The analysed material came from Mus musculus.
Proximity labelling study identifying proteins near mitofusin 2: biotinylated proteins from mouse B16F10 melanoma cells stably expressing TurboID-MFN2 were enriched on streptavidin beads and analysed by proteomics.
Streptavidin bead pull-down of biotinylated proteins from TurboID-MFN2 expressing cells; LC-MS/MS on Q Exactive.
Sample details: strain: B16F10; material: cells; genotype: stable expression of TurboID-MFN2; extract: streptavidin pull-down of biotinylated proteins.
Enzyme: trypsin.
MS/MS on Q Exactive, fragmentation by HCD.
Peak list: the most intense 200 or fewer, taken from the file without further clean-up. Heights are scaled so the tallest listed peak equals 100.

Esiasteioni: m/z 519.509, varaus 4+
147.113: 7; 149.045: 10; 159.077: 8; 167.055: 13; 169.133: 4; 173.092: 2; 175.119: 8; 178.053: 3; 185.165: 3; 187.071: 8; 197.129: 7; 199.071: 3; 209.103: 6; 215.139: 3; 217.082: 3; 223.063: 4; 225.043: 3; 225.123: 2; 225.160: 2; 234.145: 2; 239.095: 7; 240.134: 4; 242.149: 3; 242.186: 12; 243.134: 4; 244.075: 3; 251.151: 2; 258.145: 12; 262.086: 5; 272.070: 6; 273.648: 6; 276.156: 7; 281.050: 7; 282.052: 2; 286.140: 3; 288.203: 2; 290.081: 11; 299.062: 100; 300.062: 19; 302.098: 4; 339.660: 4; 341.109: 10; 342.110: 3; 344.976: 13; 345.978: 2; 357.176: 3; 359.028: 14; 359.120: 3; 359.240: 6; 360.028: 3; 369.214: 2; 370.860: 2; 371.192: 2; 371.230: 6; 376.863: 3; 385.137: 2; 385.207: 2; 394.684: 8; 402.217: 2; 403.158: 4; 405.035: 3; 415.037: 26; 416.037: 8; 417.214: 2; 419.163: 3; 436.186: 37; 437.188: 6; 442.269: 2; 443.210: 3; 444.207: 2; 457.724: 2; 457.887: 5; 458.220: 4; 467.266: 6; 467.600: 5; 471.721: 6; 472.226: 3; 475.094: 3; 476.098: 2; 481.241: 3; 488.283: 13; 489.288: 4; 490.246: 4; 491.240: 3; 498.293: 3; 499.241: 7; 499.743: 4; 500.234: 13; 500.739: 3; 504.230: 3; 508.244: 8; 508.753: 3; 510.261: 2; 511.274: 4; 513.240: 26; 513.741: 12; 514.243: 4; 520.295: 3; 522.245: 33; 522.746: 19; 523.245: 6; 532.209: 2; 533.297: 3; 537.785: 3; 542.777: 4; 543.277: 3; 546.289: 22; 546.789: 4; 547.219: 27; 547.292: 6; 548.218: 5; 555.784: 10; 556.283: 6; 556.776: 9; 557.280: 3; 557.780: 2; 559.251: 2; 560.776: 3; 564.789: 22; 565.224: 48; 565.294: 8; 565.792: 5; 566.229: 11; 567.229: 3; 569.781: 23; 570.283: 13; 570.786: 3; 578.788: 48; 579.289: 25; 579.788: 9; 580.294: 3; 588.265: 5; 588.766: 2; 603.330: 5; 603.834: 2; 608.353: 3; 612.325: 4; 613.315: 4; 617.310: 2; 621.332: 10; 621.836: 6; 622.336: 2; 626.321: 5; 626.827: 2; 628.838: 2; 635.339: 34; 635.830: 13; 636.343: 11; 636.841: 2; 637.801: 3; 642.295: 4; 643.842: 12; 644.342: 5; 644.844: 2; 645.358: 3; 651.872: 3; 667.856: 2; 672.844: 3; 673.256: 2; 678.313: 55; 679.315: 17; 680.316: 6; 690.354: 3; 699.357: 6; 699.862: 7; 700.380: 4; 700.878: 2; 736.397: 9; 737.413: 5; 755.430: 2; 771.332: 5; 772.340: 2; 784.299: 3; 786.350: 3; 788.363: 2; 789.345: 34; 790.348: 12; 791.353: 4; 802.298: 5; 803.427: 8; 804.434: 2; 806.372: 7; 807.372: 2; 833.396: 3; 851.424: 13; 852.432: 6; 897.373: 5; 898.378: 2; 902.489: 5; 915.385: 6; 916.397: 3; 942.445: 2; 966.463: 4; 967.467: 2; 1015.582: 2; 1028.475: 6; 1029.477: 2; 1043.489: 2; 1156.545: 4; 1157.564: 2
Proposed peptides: {"LKEASEM(+15.99)HTLLQLEC(+57.02)EK": 0.99}
PTMs: oxidation on M7 and carbamidomethylation on C15
Chemical formula: C87H147N23O31S2
Monoisotopic mass: 2074.0075 Da
Matched intensity: 45%
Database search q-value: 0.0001
Neutral mass: 2074.007 Da
Order not fixed by the main ion series: S5-M7
Peak identities: 147.113 y1 | 276.156 y2 | 436.186 y3 | 565.224 y4 | 678.313 y5 | 339.660 y5(2+) | 806.372 y6 | 635.830 y10(2+) | 491.240 y16(4+) | 242.186 b2 | 371.230 b3 | 442.269 b4 | 471.721 b8(2+) | 1043.489 b9 | 522.245 b9(2+) | 578.788 b10(2+) | 699.357 b12(2+) | 258.145 y2-H2O | 419.163 y3-NH3 | 547.219 y4-H2O | 789.345 y6-NH3 | 225.160 b2-NH3 | 513.240 b9-H2O(2+) | 569.781 b10-H2O(2+) | 626.321 b11-H2O(2+) | 690.354 b12-H2O(2+) | 159.077 internal AS | 197.129 internal TL-H2O | 199.071 internal SE-H2O | 215.139 internal TL | 217.082 internal SE | 225.123 internal LE-H2O | 242.149 internal LQ | 243.134 internal LE | 262.086 internal EC(+57.02)-CO | 272.070 internal EC(+57.02)-H2O | 290.081 internal EC(+57.02) | 371.192 internal QLE | 532.209 internal LEC(+57.02)E | 437.188 y3 13C | 472.226 b8(2+) 13C | 513.741 b9-H2O(2+) 13C | 514.243 b9-H2O(2+) 13C2 | 522.746 b9(2+) 13C | 523.245 b9(2+) 13C2 | 548.218 y4-H2O 13C | 566.229 y4 13C | 567.229 y4 13C2 | 570.283 b10-H2O(2+) 13C | 570.786 b10-H2O(2+) 13C2 | 579.289 b10(2+) 13C | 579.788 b10(2+) 13C2 | 580.294 b10(2+) 13C3 | 626.827 b11-H2O(2+) 13C | 679.315 y5 13C | 680.316 y5 13C2 | 699.862 b12(2+) 13C | 790.348 y6-NH3 13C | 791.353 y6-NH3 13C2 | 807.372 y6 13C
Looks chimeric with: ADDTFEALR [z=2] - 175.119 y1 | 187.071 b2 | 288.203 y2 | 302.098 b3 | 359.240 y3 | 488.283 y4 | 736.397 y6 | 851.424 y7